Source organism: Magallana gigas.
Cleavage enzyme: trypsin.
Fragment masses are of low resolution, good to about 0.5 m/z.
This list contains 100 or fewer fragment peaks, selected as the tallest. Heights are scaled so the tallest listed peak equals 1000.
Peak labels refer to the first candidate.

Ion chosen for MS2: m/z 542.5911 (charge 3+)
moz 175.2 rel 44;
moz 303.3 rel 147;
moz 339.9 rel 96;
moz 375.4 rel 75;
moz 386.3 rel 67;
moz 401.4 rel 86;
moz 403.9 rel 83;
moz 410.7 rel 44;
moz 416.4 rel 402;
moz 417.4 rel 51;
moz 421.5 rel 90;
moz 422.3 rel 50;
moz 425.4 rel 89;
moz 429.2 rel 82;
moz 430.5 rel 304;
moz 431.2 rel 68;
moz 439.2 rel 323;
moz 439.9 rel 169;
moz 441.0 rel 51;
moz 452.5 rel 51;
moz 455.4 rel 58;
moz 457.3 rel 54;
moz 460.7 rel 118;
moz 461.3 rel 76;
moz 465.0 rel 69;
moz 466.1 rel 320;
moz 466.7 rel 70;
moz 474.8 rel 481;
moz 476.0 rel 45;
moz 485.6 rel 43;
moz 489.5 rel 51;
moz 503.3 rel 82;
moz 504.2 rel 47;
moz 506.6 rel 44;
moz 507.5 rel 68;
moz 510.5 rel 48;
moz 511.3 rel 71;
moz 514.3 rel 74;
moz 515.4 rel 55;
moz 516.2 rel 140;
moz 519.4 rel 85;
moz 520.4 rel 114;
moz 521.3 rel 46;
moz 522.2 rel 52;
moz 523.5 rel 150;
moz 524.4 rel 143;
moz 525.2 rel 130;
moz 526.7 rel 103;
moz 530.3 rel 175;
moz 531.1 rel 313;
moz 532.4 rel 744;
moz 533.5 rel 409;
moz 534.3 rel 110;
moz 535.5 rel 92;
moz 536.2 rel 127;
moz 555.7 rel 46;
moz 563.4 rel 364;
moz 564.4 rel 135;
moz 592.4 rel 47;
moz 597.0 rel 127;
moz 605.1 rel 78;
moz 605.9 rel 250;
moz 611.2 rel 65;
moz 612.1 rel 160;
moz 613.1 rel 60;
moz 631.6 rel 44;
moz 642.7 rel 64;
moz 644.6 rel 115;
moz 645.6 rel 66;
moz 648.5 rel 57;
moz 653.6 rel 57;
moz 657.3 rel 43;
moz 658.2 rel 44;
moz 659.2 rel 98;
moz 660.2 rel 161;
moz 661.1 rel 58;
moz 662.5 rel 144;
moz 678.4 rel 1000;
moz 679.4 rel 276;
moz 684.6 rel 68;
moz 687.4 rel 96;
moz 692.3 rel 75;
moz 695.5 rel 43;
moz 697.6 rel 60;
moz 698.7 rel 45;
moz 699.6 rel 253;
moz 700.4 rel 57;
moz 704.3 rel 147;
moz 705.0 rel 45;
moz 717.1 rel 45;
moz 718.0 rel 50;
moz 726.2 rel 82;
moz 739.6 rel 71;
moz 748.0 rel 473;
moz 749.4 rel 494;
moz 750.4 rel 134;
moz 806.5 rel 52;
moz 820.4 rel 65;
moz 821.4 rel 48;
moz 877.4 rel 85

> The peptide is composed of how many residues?
14 residues in total.

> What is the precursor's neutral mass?
Neutral mass: 1624.751 Da; formula: (m/z − 1.00728) × 3.

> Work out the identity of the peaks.
y1 175.2, y3 416.4, y4 563.4, y5 678.4, y5^2 339.9, y6 749.4, y7 820.4, y9^2 511.3, y12^2 704.3, y13^2 748.0, b6 692.3, b7^2 403.9, b8 877.4, b8^2 439.2, b9^2 474.8, b10^2 532.4, b11^2 605.9, b12^2 662.5, b13^2 726.2, b11-H2O^2 597.0, y2 or b5^2 303.3, y3 13C 417.4, y4 13C 564.4, y5 13C 679.4, y6 13C 750.4

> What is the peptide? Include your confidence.
MSKEESNAADFIQR
Assignment confidence: 99%
Competing matches: none